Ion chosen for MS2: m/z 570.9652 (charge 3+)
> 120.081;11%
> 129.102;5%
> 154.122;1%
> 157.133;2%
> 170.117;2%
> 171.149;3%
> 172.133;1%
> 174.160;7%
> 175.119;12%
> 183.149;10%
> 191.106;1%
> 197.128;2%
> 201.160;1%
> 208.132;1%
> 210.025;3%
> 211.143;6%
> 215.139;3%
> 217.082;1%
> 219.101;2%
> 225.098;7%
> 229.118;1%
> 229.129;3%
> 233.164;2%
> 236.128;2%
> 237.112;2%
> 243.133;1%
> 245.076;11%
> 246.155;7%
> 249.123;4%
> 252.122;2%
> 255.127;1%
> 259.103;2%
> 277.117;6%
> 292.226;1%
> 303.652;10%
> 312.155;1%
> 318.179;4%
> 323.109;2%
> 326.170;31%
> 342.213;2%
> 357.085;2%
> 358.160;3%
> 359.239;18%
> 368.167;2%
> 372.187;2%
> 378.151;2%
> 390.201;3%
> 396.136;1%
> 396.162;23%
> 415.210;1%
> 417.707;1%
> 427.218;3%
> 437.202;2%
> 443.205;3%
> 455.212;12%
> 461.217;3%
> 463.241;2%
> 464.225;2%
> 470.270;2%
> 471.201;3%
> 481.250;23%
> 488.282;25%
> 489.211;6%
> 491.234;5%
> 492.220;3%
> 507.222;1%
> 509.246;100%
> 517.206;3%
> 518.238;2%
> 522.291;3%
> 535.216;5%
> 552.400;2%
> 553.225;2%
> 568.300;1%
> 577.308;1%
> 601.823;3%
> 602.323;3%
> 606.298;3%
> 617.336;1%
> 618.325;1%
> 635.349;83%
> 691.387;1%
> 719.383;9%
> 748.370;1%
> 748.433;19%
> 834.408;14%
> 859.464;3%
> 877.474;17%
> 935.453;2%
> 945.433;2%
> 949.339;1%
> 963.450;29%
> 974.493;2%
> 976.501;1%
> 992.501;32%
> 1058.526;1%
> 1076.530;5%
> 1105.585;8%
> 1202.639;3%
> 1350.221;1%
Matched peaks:
| m/z | ion |
|---|---|
| 120.081 | F immonium |
| 175.119 | y1 |
| 183.149 | internal-IP-CO |
| 211.143 | internal-IP |
| 215.139 | internal-EI-CO |
| 217.082 | internal-DE-CO |
| 225.098 | b2 |
| 229.118 | internal-LD |
| 229.129 | y2-NH3 |
| 236.128 | y4-NH3++ |
| 243.133 | internal-EI |
| 245.076 | internal-DE |
| 246.155 | y2 |
| 249.123 | internal-FE-CO |
| 255.127 | b5++ |
| 259.103 | internal-SGN |
| 277.117 | internal-FE |
| 303.652 | b6++ |
| 318.179 | y5++ |
| 326.170 | internal-PLD |
| 342.213 | y3-NH3 |
| 358.160 | internal-LDE |
| 359.239 | y3 |
| 368.167 | a4 |
| 372.187 | internal-SGNI |
| 378.151 | b4-H2O |
| 390.201 | internal-EIF |
| 396.162 | b4 |
| 417.707 | b8++ |
| 455.212 | internal-PLDE |
| 470.270 | y4-H2O |
| 481.250 | a5 |
| 488.282 | y4 |
| 491.234 | b5-H2O |
| 492.220 | b5-NH3 |
| 509.246 | b5 |
| 568.300 | internal-PLDEI |
| 601.823 | y10++ |
| 602.323 | y10++ isotope |
| 606.298 | b6 |
| 617.336 | y5-H2O |
| 618.325 | y5-NH3 |
| 635.349 | y5 |
| 691.387 | a7 |
| 719.383 | b7 |
| 748.433 | y6 |
| 834.408 | b8 |
| 859.464 | y7-H2O |
| 877.474 | y7 |
| 935.453 | a9 |
| 945.433 | b9-H2O |
| 963.450 | b9 |
| 974.493 | y8-H2O |
| 992.501 | y8 |
| 1058.526 | b10-H2O |
| 1076.530 | b10 |
| 1105.585 | y9 |
| 1202.639 | y10 |
Candidate: HSGNIPLDEIFEIAR
Estimated confidence: 0.99
Modified residues: none | Formula: C76H119N21O24 | Precursor error: +0.1 ppm | Intensity explained: 86% | Bonds covered: 12 of 14 | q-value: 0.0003 | Protein's organism: Candida albicans | Observed mass: 1709.874 Da | Order taken from the database: H1-S2, G3-N4

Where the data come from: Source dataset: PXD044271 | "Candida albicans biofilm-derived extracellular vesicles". The sample originates from Candida albicans. Recorded for this sample: strain: SC5314; material: biofilm-derived extracellular vesicles; medium: RPMI 1640 with HEPES; time: 48 h biofilm growth. The sample was digested using trypsin. Spectrometer: Q Exactive HF.